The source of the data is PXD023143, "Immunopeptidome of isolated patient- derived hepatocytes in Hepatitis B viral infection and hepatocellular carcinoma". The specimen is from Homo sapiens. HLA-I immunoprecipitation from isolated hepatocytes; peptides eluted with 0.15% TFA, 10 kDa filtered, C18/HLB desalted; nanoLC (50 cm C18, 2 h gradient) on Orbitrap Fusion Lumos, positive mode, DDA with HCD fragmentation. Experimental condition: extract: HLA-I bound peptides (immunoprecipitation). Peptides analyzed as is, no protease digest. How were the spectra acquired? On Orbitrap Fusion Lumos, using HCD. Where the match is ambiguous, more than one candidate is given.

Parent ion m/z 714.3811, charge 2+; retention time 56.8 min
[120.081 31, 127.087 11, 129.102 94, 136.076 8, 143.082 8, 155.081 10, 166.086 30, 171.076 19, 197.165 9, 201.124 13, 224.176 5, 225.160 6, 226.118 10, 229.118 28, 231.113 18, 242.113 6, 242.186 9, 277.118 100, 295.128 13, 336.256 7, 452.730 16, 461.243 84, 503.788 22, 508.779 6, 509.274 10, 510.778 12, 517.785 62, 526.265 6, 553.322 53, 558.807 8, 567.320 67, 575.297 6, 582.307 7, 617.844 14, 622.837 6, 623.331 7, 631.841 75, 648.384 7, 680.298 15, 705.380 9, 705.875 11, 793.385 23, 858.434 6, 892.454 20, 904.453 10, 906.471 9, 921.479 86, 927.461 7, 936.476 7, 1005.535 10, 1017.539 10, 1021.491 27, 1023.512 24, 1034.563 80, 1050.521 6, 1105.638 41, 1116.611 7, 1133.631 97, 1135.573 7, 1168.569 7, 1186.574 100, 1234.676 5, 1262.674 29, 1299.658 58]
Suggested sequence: KLYSRTGDIVEF (99%)
Formula: C65H102N16O20; Theoretical neutral mass: 1426.7456 Da; Intensity explained: 73%; Species: Homo sapiens; Precursor neutral mass: 1426.748 Da; Order taken from the database: T6-D8
Fragment assignments: 120.081 immonium F, 136.076 immonium Y, 166.086 y1, 201.124 DI-CO internal, 224.176 b2-H2O, 225.160 b2-NH3, 229.118 DI internal, 242.186 b2, 277.118 y2-H2O, 295.128 y2, 452.730 b8-NH3 2+, 461.243 b8 2+, 508.779 b9-H2O 2+, 509.274 b9-NH3 2+, 517.785 b9 2+, 558.807 b10-NH3 2+, 567.320 b10 2+, 622.837 b11-H2O 2+, 623.331 b11-NH3 2+, 631.841 b11 2+, 648.384 b5, 705.380 parent-H2O 2+, 705.875 parent-H2O 2+ isotope, 904.453 b8-NH3, 921.479 b8, 936.476 y8, 1017.539 b9-NH3, 1023.512 y9, 1034.563 b9, 1105.638 a10, 1116.611 b10-NH3, 1133.631 b10, 1168.569 y10-H2O, 1186.574 y10, 1234.676 a11, 1262.674 b11, 1299.658 y11